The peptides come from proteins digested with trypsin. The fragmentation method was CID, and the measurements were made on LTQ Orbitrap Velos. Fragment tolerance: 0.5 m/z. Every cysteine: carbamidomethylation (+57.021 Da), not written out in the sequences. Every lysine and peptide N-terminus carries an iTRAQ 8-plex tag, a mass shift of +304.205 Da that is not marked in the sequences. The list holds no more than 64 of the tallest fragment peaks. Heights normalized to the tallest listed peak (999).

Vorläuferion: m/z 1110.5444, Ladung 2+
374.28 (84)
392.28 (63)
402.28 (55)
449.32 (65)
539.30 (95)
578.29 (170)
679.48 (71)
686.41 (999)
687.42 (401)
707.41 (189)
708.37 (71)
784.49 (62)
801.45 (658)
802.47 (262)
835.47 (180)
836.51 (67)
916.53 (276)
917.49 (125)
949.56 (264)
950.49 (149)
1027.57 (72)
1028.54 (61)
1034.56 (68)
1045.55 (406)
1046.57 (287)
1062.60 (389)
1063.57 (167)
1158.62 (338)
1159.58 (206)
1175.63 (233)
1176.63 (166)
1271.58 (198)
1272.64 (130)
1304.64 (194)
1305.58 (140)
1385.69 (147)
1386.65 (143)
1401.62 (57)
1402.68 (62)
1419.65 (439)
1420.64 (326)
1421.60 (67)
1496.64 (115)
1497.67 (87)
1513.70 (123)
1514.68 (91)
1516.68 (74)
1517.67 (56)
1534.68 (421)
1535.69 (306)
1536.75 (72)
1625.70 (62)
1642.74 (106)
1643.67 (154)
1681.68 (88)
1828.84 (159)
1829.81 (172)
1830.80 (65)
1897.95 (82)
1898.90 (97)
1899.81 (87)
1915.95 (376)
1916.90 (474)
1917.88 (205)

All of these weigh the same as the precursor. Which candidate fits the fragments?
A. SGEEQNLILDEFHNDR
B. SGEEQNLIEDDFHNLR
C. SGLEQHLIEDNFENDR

Answer: B (SGEEQNLIEDDFHNLR). Matches (b and y ions) = 15 for A, 24 for B and 4 for C.

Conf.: 0.99
Assigned peaks: 392.28 b1, 402.28 y3, 449.32 b2, 539.30 y4, 578.29 b3, 679.48 a4, 686.41 y5, 687.42 y5 iso1, 707.41 b4, 708.37 b4 iso1, 784.49 y6-NH3, 801.45 y6, 802.47 y6 iso1, 835.47 b5, 836.51 b5 iso1, 916.53 y7, 917.49 y7 iso1, 949.56 b6, 950.49 b6 iso1, 1027.57 y8-H2O, 1034.56 a7, 1045.55 y8, 1046.57 y8 iso1, 1062.60 b7, 1063.57 b7 iso1, 1158.62 y9, 1159.58 y9 iso1, 1175.63 b8, 1176.63 b8 iso1, 1271.58 y10, 1272.64 y10 iso1, 1304.64 b9, 1305.58 b9 iso1, 1385.69 y11, 1386.65 y11 iso1, 1401.62 b10-H2O, 1402.68 b10-NH3, 1419.65 b10, 1420.64 b10 iso1, 1513.70 y12, 1514.68 y12 iso1, 1516.68 b11-H2O, 1534.68 b11, 1535.69 b11 iso1, 1625.70 y13-NH3, 1642.74 y13, 1681.68 b12, 1828.84 y15, 1829.81 y15 iso1, 1915.95 b14-NH3, 1916.90 b14-NH3 iso1